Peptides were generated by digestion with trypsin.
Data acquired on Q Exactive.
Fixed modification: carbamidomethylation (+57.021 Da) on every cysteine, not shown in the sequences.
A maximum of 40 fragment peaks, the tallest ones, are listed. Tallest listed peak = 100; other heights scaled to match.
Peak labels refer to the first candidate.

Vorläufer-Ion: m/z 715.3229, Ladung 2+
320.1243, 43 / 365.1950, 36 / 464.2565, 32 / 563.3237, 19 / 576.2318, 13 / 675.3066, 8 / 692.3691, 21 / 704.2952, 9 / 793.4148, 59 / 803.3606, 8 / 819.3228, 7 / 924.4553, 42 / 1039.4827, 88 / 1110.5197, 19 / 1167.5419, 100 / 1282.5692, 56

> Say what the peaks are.
1167.5419 y(11), 1039.4827 y(9), 793.4148 y(7), 1282.5692 y(12), 320.1243 b(3), 924.4553 y(8), 464.2565 y(4), 692.3691 y(6), 1110.5197 y(10), 563.3237 y(5)

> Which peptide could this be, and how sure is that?
1. FDGADMTEVVMSK, firm, 99%